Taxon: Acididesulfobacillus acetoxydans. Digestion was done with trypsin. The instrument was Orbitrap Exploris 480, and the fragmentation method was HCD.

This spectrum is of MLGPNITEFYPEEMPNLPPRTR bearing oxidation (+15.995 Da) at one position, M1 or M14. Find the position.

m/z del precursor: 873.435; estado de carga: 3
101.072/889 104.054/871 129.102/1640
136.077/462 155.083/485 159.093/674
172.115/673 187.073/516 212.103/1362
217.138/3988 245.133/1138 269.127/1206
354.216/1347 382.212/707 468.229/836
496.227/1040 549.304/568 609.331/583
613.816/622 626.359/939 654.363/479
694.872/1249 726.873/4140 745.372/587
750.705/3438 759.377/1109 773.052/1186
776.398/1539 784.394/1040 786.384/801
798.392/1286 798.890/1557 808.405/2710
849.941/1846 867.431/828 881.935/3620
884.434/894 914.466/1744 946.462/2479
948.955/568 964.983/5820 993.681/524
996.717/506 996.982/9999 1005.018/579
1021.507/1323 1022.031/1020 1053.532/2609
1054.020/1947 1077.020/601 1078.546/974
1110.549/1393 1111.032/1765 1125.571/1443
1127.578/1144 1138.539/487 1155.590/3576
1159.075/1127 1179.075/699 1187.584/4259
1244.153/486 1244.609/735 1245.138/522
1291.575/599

The fragment evidence, y12++ at 726.873, y16++ at 996.982 and y20++ at 1187.584, agrees with M14 but not with M1. The modification is placed on M14, which gives MLGPNITEFYPEEM[Oxidation]PNLPPRTR.

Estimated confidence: 99%
Annotation: 549.304 = y9++, 613.816 = y10++, 726.873 = y12++, 808.405 = y13++, 881.935 = y14++, 946.462 = y15++, 996.982 = y16++, 1053.532 = y17++, 1110.549 = y18++, 1159.075 = y19++, 773.052 = y19+++, 1187.584 = y20++, 245.133 = b2, 694.872 = y12-CH4SO++, 849.941 = y14-CH4SO++, 914.466 = y15-CH4SO++, 964.983 = y16-CH4SO++, 1078.546 = y18-CH4SO++, 1155.590 = y20-CH4SO++, 1179.075 = y20-NH3++, 496.227 = b5-NH3, 217.138 = a2, 867.431 = prec-H2O+++, 155.083 = internal GP, 212.103 = internal PN, 269.127 = internal GPN, 382.212 = internal LGPN, 104.054 = imm(M), 136.077 = imm(Y)